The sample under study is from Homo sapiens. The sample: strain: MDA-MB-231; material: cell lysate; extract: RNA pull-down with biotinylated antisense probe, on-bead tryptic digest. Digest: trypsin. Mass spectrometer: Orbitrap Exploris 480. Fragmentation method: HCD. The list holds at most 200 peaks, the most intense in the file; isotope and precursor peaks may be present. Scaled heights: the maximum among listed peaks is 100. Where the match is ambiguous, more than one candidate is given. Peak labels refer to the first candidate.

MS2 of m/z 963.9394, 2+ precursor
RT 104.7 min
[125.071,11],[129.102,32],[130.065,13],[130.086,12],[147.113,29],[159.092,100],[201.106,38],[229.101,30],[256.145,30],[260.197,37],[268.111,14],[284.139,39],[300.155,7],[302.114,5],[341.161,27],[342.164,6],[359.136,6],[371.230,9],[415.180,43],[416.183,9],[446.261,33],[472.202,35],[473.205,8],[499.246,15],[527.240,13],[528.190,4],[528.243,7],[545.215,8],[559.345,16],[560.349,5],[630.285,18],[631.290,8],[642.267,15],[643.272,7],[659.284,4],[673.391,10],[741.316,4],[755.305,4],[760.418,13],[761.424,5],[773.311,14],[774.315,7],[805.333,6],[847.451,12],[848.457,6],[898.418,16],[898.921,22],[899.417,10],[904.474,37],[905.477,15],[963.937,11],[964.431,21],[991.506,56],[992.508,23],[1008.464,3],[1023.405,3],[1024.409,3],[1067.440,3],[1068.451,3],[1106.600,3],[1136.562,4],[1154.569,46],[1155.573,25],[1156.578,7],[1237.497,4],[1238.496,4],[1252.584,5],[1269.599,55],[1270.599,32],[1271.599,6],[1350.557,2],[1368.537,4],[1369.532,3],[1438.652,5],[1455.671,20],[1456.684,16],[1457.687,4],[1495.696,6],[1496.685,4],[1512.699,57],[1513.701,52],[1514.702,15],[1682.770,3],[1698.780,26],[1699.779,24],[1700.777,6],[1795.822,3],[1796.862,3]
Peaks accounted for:
147.113: y1
260.197: y2
446.261: y4
559.345: y5
673.391: y6
760.418: y7
847.451: y8
904.474: y9
991.506: y10
1154.569: y11
1269.599: y12
1455.671: y13
1512.699: y14
1698.780: y15
1795.822: y16
898.418: y16(2+)
229.101: b2
415.180: b3
472.202: b4
773.311: b6
1023.405: b8
1368.537: b12
129.102: y1-H2O
130.086: y1-NH3
371.230: y3-H2O
1136.562: y11-H2O
1438.652: y13-NH3
755.305: b6-H2O
201.106: a2
963.937: p(2+)
256.145: int PW-CO
284.139: int PW
300.155: int LGE
302.114: int WD
341.161: int PWG
359.136: int GWD
527.240: int PWGW
545.215: int WGWD
642.267: int PWGWD
805.333: int PWGWDY
159.092: Imm-W
342.164: int PWG M+1
416.183: b3 M+1
473.205: b4 M+1
528.243: int PWGW M+1
560.349: y5 M+1
643.272: int PWGWD M+1
761.424: y7 M+1
774.315: b6 M+1
848.457: y8 M+1
898.921: y16(2+) M+1
899.417: y16(2+) M+2
905.477: y9 M+1
964.431: p(2+) M+1
992.508: y10 M+1
1024.409: b8 M+1
1155.573: y11 M+1
1156.578: y11 M+2
1270.599: y12 M+1
1271.599: y12 M+2
1369.532: b12 M+1
1456.684: y13 M+1
1457.687: y13 M+2
1513.701: y14 M+1
1514.702: y14 M+2
1699.779: y15 M+1
1700.777: y15 M+2
Ranking:
1. MPWGWDYSGSSNLGELK 0.99
Chemical formula: C87H123N21O27S | Explained intensity: 91% | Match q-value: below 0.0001 | From protein: SWI/SNF-related matrix-associated actin-dependent regulator of chromatin subfamily A-like protein 1 (SMARCAL1, Q9NZC9) | Taxon: Homo sapiens | Precursor neutral mass: 1925.864 Da